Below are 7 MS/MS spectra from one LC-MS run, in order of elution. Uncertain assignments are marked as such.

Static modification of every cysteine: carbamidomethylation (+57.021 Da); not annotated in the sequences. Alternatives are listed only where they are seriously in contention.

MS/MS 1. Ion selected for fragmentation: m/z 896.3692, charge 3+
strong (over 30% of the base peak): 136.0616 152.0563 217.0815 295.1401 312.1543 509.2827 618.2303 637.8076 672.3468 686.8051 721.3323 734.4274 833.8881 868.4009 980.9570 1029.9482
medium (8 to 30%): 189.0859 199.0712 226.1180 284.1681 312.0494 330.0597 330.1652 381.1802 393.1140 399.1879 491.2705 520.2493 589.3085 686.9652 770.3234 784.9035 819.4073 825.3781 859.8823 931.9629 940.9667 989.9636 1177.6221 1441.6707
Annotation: y2 284.1681, y4 509.2827, y6 734.4274, y12++ 770.3234, b2 217.0815, b3 330.1652, y4-H2O 491.2705, y10-H3PO4 1177.6221, y10-H3PO4++ 589.3085, y12-H3PO4 1441.6707, y12-H3PO4++ 721.3323, y14-H3PO4++ 833.8881, y17-H3PO4++ 1029.9482, b2-H2O 199.0712, b3-H2O 312.1543, b4-H2O 399.1879, b8-H3PO4 825.3781, a2 189.0859, int PQ 226.1180, int PQS(ph) 393.1140, int PQS(ph)PQ 618.2303
Candidates: {"DTLSNPQS(ph)PQPS(ph)PYNS(ph)PKPQHK": "very likely, 85%"}
Molecular formula: C106H166N31O45P3
Precursor mass error: -0.3 ppm
Intensity explained: 50%
Organism: Homo sapiens

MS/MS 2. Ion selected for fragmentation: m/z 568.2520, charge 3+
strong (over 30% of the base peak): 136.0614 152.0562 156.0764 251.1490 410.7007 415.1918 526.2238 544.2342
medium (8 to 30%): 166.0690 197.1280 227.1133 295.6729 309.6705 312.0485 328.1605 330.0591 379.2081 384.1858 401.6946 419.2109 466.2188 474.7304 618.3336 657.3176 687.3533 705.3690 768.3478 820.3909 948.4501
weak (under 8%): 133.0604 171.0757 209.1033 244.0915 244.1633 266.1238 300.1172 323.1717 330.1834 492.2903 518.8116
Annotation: y1 156.0764, y2 227.1133, y3 328.1605, y4 415.1918, y5 544.2342, y6 657.3176, b2 251.1490, b3 379.2081, b4 492.2903, y2-H2O 209.1033, y5-H2O 526.2238, y7-NH3 768.3478, y7-H2O++ 384.1858, b6-H3PO4 618.3336, b6-H3PO4++ 309.6705, b7-H3PO4 705.3690, b8-H3PO4 820.3909, b8-H3PO4++ 410.7007, b9-H3PO4 948.4501, b9-H3PO4++ 474.7304, int DQ 244.0915, int HQ 266.1238
Candidates: {"LHQLS(ph)GSDQLESTAH": "very likely, 95%"}
Molecular formula: C67H108N21O29P
Precursor mass error: -1.0 ppm
Intensity explained: 59%
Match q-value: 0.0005
Organism: Homo sapiens

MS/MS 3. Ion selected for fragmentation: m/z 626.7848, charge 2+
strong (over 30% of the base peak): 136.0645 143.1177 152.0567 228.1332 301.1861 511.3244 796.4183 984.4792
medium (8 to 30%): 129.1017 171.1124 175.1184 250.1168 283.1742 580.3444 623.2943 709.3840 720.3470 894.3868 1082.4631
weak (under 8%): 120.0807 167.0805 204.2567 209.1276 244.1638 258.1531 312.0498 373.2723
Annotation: y2 244.1638, y3 301.1861, y5 511.3244, y8 894.3868, y10 1082.4631, b2 171.1124, b3 228.1332, y1-H2O 129.1017, y3-H2O 283.1742, y6-H3PO4 580.3444, y7-H3PO4 709.3840, y8-H3PO4 796.4183, y10-H3PO4 984.4792, a2 143.1177
Candidates: {"AVGMSES(ph)PIGPK": "near certain, 98%"}
Molecular formula: C50H86N13O20PS
Precursor mass error: -1.6 ppm
Intensity explained: 71%
Organism: Homo sapiens

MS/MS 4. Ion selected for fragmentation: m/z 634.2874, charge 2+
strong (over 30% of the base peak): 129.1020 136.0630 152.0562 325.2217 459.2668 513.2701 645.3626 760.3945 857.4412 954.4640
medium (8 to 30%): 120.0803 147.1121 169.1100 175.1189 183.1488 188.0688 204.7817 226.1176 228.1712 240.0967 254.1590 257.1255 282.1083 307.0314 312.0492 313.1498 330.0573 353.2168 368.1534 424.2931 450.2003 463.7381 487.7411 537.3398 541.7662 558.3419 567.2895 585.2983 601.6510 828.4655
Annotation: y1 175.1189, y5 459.2668, y6 558.3419, y7 645.3626, y8 760.3945, y9 857.4412, y10-H3PO4++ 463.7381, y11-H3PO4++ 513.2701, b3-H2O 226.1176, b4-H3PO4 313.1498, precursor-H3PO4++ 585.2983
Candidates: {"GSVS(ph)PDSVGGGLR": "near certain, 99%"}
Molecular formula: C48H83N16O22P
Precursor mass error: -0.2 ppm
Intensity explained: 40%
Organism: Homo sapiens

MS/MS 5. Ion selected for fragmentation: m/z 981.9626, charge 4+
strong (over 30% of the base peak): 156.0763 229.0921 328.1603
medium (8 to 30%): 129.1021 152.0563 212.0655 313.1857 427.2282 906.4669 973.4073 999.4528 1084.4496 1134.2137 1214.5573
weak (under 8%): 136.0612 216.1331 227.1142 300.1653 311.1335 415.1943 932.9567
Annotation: y1 156.0763, y2 227.1142, y4 415.1943, y9 973.4073, y11 1214.5573, y18++ 999.4528, b2 229.0921, b3 328.1603, b4 427.2282, y10-NH3 1084.4496, b2-NH3 212.0655, b3-NH3 311.1335, a3 300.1653, int SK 216.1331, int NVV 313.1857
Candidates: {"NNVVPSKPGASAISHTVST(ph)PELANMQLQGSHNYSTAH": "long shot, 30%", "NNVVPSKPGAS(ph)AISHTVSTPELANMQLQGSHNYSTAH": "long shot, 15%", "NNVVPSKPGASAIS(ph)HTVSTPELANMQLQGSHNYSTAH": "long shot, 15%", "NNVVPS(ph)KPGASAISHTVSTPELANMQLQGSHNYSTAH": "long shot, 10%"}

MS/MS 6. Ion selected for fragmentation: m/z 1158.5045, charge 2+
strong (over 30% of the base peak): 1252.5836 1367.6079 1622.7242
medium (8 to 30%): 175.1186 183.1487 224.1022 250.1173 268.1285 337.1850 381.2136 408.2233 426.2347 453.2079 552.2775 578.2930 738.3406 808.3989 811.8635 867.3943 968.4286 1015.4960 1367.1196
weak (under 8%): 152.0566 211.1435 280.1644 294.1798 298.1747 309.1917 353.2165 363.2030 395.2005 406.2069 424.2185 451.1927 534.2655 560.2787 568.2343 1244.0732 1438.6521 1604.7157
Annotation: y1 175.1186, y3 453.2079, y4 568.2343, y6 738.3406, y8 968.4286, y11 1252.5836, y12 1367.6079, y13 1438.6521, y15 1622.7242, y15++ 811.8635, y15-H2O 1604.7157, b3-H3PO4 268.1285, b4-H3PO4 381.2136, int PL-CO 183.1487, int PL 211.1435, int PLS-H2O 280.1644, int PLS 298.1747, int PLSQ 426.2347
Candidates: {"S(ph)TPLSQPSAN(deam)GVQTEGLDYDR": "very likely, 90%"}
Molecular formula: C93H147N26O41P
Precursor mass error: -0.4 ppm
Intensity explained: 61%
Organism: Homo sapiens

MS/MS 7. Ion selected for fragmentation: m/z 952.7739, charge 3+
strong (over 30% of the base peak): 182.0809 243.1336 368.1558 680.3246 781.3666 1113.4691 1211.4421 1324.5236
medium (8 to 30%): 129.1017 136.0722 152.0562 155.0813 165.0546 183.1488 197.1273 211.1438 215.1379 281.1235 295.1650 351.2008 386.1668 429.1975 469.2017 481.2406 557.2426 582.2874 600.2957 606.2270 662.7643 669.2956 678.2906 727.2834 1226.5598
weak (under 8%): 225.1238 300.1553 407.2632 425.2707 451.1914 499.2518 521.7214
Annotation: y1 182.0809, y2 295.1650, y7 680.3246, y8 781.3666, b5 600.2957, b10 1211.4421, b10++ 606.2270, b11 1324.5236, b11++ 662.7643, b12++ 727.2834, b5-H2O 582.2874, b9-H3PO4++ 521.7214, b10-H3PO4 1113.4691, b10-H3PO4++ 557.2426, b11-H3PO4 1226.5598, b12-H3PO4++ 678.2906, int GP 155.0813, int PL-CO 183.1488, int IT-H2O 197.1273, int PL 211.1438, int IT 215.1379, int LE-H2O 225.1238, int LE 243.1336, int LEG 300.1553, int PGSGS 386.1668, int PLIT 425.2707, int DEAL 429.1975, int PGSGSI 499.2518
Candidates: {"KLDDQS(ph)EDEALELEGPLITPGSGSIY": "very likely, 90%"}
Molecular formula: C120H191N28O50P
Precursor mass error: -0.1 ppm
Intensity explained: 76%
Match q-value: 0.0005
Organism: Homo sapiens

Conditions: The sample was obtained from Homo sapiens. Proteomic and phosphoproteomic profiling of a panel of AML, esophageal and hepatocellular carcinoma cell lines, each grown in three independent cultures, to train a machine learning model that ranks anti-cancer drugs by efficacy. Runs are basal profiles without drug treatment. Sample conditions: material: cancer cell line. The sample was digested using trypsin. The data come from Q Exactive Plus.